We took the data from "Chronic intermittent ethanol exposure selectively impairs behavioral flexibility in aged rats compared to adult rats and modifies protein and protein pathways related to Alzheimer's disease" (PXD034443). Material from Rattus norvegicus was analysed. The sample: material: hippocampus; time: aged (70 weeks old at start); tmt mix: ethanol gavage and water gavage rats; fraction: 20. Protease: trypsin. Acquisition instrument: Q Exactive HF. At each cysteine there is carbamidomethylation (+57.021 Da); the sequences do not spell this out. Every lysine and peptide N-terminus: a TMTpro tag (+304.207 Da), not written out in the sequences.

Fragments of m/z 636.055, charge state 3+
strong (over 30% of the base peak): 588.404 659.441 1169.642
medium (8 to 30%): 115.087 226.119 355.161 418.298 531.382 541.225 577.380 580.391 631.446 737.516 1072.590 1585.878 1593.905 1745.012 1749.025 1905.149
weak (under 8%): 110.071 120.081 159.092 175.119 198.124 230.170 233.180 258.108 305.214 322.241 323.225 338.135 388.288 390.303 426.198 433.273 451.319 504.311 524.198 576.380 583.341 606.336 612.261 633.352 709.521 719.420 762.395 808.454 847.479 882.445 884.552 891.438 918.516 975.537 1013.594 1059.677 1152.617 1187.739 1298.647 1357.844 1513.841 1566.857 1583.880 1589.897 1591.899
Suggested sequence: KPPGAQLGFNIR 0.99
Molecular formula: C75[13C]14H146N20[15N]4O21
Bond coverage: 9 of 11
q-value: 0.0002
Neutral mass: 1905.143 Da
Order not fixed by the main ion series: F9-I11
Peaks accounted for:
120.081	F immonium
175.119	y1
226.119	internal-PGA
305.214	cleaved tag
606.336	y5
709.521	a1
719.420	y6
737.516	b1
847.479	y7
918.516	y8
975.537	y9
1059.677	b5
1072.590	y10
1152.617	y11-17
1169.642	y11
1187.739	b6
1357.844	b8